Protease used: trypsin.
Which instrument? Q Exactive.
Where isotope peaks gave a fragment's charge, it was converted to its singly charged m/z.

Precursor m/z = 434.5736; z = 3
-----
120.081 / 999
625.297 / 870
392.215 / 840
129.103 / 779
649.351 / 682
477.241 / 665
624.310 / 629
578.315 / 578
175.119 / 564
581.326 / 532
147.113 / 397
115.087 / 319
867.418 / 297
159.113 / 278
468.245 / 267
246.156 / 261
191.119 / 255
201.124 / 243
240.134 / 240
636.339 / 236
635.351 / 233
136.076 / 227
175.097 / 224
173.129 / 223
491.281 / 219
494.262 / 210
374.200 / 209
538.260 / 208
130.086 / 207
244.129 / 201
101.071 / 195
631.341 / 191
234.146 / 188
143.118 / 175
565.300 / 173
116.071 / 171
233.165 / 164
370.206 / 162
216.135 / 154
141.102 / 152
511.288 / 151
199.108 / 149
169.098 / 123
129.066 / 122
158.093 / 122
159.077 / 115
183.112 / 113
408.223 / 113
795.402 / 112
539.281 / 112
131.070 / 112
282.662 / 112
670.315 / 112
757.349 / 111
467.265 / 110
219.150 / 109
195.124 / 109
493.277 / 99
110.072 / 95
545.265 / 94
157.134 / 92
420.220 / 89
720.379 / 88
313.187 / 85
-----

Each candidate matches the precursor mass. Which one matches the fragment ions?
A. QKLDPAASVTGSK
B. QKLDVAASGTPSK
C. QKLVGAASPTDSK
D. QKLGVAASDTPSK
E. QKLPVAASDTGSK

Candidate A, QKLDPAASVTGSK. Ion matches (b and y): 6 for A, 3 for B, 3 for C, 3 for D and 4 for E.

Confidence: confident
Peak identities:
mz,ion
392.215,y4
129.103,y1-H2O
649.351,y7
578.315,y6
147.113,y1
468.245,b4-NH3
240.134,b2-NH3
636.339,b6-NH3
635.351,b6-H2O
491.281,y5
374.200,y4-H2O
130.086,y1-NH3
101.071,a1
631.341,y7-H2O
234.146,y2
565.300,b5-NH3
216.135,y2-H2O
282.662,b5-H2O 2+
467.265,b4-H2O